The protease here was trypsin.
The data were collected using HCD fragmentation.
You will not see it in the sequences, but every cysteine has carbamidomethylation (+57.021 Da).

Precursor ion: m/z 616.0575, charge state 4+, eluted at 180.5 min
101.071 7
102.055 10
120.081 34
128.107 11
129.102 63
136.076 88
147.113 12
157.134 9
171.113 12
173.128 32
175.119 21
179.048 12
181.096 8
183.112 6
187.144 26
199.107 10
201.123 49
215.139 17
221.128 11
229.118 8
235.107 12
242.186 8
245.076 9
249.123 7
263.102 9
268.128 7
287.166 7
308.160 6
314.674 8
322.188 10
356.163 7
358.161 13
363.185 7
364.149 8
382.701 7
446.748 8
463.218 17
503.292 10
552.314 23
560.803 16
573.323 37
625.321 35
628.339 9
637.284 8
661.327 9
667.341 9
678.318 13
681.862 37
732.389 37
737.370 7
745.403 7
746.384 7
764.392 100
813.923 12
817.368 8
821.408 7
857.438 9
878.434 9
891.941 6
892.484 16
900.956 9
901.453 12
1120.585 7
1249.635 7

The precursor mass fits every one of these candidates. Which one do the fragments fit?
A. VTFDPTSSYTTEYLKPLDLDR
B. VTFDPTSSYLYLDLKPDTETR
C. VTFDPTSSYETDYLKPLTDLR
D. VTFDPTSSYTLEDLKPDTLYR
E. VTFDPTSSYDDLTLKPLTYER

D
The number of matched b and y ions is 9 for A, 8 for B, 8 for C, 19 for D and 8 for E.

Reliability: 99%
Marked peaks: imm(E) 102.055 | imm(F) 120.081 | imm(Y) 136.076 | int PT-CO 171.113 | a2 173.128 | y1 175.119 | int PT-H2O 181.096 | b2-H2O 183.112 | int TL-CO 187.144 | int PT 199.107 | b2 201.123 | int TL 215.139 | int TF-CO 221.128 | int DL 229.118 | int FD-CO 235.107 | int LK 242.186 | int ED 245.076 | int TF 249.123 | int FD 263.102 | int LED 358.161 | int TFD 364.149 | y6++ 382.701 | y7++ 446.748 | b4 463.218 | y8++ 503.292 | y4 552.314 | y9++ 560.803 | y10++ 625.321 | int PTSSYT 637.284 | b6 661.327 | y5 667.341 | y11++ 681.862 | y12++ 732.389 | y6-H2O 746.384 | y6 764.392 | y13++ 813.923 | b8-H2O 817.368 | y14++ 857.438 | y15-H2O++ 891.941 | y7 892.484 | y15++ 900.956 | y15++ M+1 901.453 | y10 1249.635